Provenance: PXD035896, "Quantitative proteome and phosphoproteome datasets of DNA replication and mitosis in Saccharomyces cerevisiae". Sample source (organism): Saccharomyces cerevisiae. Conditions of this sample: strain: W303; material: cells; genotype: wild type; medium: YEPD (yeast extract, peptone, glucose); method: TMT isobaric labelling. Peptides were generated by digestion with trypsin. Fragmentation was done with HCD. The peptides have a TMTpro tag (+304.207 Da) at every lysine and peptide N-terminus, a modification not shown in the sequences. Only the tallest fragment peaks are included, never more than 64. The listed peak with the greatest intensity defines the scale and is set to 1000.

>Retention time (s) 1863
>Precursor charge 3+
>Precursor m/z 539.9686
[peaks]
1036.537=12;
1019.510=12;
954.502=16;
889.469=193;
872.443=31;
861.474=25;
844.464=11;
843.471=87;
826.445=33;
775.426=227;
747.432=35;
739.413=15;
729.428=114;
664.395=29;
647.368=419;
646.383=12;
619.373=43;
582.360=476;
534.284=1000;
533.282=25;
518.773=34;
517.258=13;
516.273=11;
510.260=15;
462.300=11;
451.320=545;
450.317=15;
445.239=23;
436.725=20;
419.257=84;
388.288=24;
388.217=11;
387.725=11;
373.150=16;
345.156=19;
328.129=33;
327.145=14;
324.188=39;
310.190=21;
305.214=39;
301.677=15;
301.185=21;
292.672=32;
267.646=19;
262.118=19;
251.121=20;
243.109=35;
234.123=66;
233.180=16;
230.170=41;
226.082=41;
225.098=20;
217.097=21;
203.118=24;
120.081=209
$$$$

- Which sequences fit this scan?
  NDLQNFMK [0.99]

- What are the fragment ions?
  b2: 534.284
y1: 451.320
y2: 582.360
b3: 647.368
b4: 775.426
Imm-F: 120.081
b5: 889.469
y3: 729.428
y4: 843.471
b1: 419.257
NF-CO internal: 234.123
a3: 619.373
intact tag: 305.214
QN internal: 243.109
a4: 747.432
y4-NH3: 826.445
b5-NH3: 872.443
a5: 861.474
NF internal: 262.118
y5-NH3: 954.502
b2-NH3: 517.258
b6: 1036.537
b6-NH3: 1019.510
b2-H2O: 516.273

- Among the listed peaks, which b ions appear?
  b1, b2, b3, b4, b5 and b6.

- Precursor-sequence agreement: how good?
  We calculate m/z 539.9687, so the error is -0.1 ppm.

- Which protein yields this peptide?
  Ribosome biogenesis protein MAK21 (MAK21, Q12176), residues 99 to 106.

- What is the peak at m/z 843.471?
  The ion y4 gives the peak at m/z 843.471; it corresponds to the last 4 residues (NFMK), charge 1+.